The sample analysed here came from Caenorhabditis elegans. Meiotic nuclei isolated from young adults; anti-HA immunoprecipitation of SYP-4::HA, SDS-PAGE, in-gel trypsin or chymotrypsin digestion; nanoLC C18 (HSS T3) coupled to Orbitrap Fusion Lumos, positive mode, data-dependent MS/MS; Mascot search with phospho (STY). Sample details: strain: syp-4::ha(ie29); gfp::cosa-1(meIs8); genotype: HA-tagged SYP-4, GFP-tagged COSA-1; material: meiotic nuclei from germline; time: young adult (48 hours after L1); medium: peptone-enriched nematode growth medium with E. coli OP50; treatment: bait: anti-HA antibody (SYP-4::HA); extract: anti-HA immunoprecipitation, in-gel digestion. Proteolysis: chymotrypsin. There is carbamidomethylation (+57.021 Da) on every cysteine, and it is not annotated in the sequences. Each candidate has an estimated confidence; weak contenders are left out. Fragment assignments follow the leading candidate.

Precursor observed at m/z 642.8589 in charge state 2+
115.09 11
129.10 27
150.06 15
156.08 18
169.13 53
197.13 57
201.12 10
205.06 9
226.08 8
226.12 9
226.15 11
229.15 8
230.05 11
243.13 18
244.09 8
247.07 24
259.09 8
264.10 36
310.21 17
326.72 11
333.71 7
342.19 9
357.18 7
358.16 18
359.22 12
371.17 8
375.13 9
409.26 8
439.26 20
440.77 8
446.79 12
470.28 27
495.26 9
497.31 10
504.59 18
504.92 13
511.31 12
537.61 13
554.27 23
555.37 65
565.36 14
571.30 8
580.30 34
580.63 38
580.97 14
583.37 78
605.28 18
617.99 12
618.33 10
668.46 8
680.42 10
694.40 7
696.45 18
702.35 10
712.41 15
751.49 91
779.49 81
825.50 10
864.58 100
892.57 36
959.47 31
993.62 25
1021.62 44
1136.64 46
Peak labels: 150.06 is y1 +M, 264.10 is y2 +N, 702.35 is y6, 342.19 is b3 +RGQ, 470.28 is b4 +K, 583.37 is b5 +I, 680.42 is b6 +P, 779.49 is b7 +V, 892.57 is b8 +I, 446.79 is b8²⁺, 1021.62 is b9 +E, 511.31 is b9²⁺, 247.07 is y2-NH3, 375.13 is y3-H2O, 565.36 is b5-H2O, 555.37 is a5, 751.49 is a7, 864.58 is a8, 993.62 is a9, 310.21 is internal-IPV, 357.18 is internal-IEN, 439.26 is internal-PVIE
ID: RGQKIPVIENM (very strong)
Elemental formula: C55H97N17O16S | Calculated monoisotopic mass: 1283.7020 Da | Bonds covered: 8 of 10 | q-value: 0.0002 | Species: Caenorhabditis elegans | Peptide ends: one end was not made by the enzyme